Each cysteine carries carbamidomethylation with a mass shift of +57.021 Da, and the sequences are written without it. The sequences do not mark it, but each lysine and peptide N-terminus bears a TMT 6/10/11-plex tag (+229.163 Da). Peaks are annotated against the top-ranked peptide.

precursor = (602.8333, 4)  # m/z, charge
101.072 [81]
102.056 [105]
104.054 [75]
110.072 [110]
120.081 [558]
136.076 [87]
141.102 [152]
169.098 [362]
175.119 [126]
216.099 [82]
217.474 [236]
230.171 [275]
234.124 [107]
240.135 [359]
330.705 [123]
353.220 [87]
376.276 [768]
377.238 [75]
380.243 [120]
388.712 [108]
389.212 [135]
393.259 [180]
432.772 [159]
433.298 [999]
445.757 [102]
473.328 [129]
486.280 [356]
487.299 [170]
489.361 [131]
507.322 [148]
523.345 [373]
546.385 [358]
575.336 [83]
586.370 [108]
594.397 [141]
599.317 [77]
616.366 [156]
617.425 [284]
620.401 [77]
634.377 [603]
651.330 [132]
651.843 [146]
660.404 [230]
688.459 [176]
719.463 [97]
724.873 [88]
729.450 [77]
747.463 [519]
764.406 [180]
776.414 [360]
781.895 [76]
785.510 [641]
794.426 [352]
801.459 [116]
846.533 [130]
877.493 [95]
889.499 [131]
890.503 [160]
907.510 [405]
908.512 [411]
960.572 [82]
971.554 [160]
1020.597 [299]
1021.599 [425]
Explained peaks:
  376.28 y1 +K
  523.35 y2 +F
  660.40 y3 +H
  330.71 y3 2+
  380.24 y4 2+ +V
  971.55 y6 +PD
  486.28 y6 2+
  724.87 y10 2+
  781.90 y11 2+ +N
  377.24 b1 +F
  634.38 b4 +LGS
  747.46 b5 +I
  846.53 b6 +V
  960.57 b7 +N
  616.37 b4-H2O
  729.45 b5-H2O
  719.46 a5
  101.07 imm. Q
  110.07 imm. H
  120.08 imm. F
  230.17 intact tag
Top candidate: FLGSIVNFSQDPDVHFK
Assignment confidence: confident
PTMs: only the fixed ones | Calculated monoisotopic mass: 2407.2942 Da | Precursor mass error: +4.1 ppm | Matched intensity: 35% | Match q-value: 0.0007 | Protein's organism: Rattus norvegicus | Neutral mass: 2407.304 Da | Cleavage: one end was not made by the enzyme | Residues the ladder does not order: L2-S4, F8-D11, P12-D13

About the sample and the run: The biological material was derived from Rattus norvegicus. Experimental condition: material: adenohypophysis; multiplexed conditions: negative control and GnRH (gonadorelin) treated. The proteins had been digested by trypsin. Measured on Q Exactive HF (HCD).